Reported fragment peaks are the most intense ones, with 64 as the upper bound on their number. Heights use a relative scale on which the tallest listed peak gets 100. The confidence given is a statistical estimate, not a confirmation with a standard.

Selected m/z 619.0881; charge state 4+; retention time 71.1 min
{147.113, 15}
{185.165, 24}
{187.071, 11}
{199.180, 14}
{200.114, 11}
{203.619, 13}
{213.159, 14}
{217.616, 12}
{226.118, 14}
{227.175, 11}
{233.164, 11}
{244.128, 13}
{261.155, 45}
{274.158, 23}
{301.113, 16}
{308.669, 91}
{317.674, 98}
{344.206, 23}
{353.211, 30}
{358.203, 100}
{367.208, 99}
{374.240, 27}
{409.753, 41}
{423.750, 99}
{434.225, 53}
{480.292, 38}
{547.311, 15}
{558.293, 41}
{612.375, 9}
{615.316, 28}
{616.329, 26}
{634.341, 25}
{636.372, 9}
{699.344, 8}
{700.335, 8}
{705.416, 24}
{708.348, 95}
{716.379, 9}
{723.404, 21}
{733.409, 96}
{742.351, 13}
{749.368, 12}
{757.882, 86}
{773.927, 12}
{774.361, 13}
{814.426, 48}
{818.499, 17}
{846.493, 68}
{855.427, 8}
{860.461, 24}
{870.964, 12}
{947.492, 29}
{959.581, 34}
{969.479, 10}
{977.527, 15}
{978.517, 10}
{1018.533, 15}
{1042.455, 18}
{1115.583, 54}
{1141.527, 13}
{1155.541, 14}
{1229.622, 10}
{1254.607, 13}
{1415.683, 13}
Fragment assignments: {"y1 +K": 147.11, "y2 +N": 261.16, "y3 +L": 374.24, "y5 +YV": 636.37, "y6 +S": 723.40, "y7 +H": 860.46, "y8 +S": 947.49, "y9 +A": 1018.53, "y10 +P": 1115.58, "y10^2": 558.29, "y11 +N": 1229.62, "y11^2": 615.32, "y13 +GE": 1415.68, "y13^2": 708.35, "y14^2 +V": 757.88, "y15^2 +L": 814.43, "y16^2 +I": 870.96, "b1 +[+43.0058]-R": 200.11, "b3 +PH": 434.23, "b3^2": 217.62, "b4 +L": 547.31, "b4^2": 274.16, "b5 +S": 634.34, "b5^2": 317.67, "b6 +V": 733.41, "b6^2": 367.21, "b7 +I": 846.49, "b7^2": 423.75, "b8 +L": 959.58, "b8^2": 480.29, "y2-NH3": 244.13, "y13-H2O^2": 699.34, "y14-NH3^2": 749.37, "b5-H2O": 616.33, "b5-H2O^2": 308.67, "b6-NH3": 716.38, "b6-H2O^2": 358.20, "a6": 705.42, "a7": 818.50, "internal VI-CO": 185.17, "internal GE": 187.07, "internal IL-CO": 199.18, "internal VI": 213.16, "internal IL": 227.18, "internal GEN": 301.11}
Peptide call: [+43.0058]-RPHLSVILVGENPASHSYVLNK
Confidence in the match: confident
Chemical formula: C110H177N33O32
Theoretical neutral mass: 2472.3237 Da
Precursor mass error: -0.2 ppm
Matched intensity: 85%
Backbone bonds with an ion: 18 of 21
Order not fixed by the main ion series: P2-H3, G10-E11, Y18-V19

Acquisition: The sample material stems from Homo sapiens. Sample conditions: strain: NB4; material: cells; medium: RPMI-1640; method: label-free nanoLC-MS/MS, Q Exactive, Top10 HCD. The digesting enzyme was trypsin. Precursor fragmentation: HCD.